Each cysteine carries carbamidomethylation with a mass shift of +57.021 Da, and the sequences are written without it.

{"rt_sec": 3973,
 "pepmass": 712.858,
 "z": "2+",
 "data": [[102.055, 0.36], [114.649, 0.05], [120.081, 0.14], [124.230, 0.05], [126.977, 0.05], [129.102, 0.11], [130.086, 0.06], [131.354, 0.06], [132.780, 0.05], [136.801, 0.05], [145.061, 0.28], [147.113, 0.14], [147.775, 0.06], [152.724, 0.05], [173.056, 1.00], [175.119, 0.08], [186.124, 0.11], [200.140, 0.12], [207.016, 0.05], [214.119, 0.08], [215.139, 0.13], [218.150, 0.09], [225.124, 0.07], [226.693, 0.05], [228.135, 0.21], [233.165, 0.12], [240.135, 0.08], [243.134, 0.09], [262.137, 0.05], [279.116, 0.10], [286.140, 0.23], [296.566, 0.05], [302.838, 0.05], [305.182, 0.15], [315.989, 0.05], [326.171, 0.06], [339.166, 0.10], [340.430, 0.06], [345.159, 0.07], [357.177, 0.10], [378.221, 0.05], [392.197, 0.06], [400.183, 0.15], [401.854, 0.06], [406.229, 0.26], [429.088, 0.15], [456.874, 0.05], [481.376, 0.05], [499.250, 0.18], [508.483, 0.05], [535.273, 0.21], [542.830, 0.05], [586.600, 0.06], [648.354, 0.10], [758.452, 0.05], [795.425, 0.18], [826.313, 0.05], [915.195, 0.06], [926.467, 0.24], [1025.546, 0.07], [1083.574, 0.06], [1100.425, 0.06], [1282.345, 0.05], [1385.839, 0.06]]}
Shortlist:
  (+43.01)-ELNVMFIETSAK, probability 99%
Modifications: carbamylation on the N-terminus
Calculated mass: 1423.7017 Da
Backbone bonds with an ion: 11 of 11
Taxon: Homo sapiens
Neutral mass: 1423.701 Da
Order not shown by the fragments: none
Interpreted peaks: [(102.055, "imm. E"), (120.081, "imm. F"), (129.102, "y1-H2O"), (130.086, "y1-NH3"), (145.061, "a1"), (147.113, "y1"), (173.056, "b1"), (186.124, "internal NV-CO"), (200.140, "y2-H2O"), (214.119, "internal NV"), (215.139, "internal IE-CO"), (218.150, "y2"), (225.124, "internal IE-H2O"), (228.135, "internal LN"), (243.134, "internal IE"), (279.116, "internal MF"), (286.140, "b2"), (305.182, "y3"), (345.159, "internal NVM"), (392.197, "internal MFI"), (400.183, "b3"), (406.229, "y4"), (499.250, "b4"), (535.273, "y5"), (648.354, "y6"), (795.425, "y7"), (926.467, "y8")]

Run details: The sample under study is from Homo sapiens. Enzymatic digestion was performed using trypsin. Precursor fragmentation: HCD.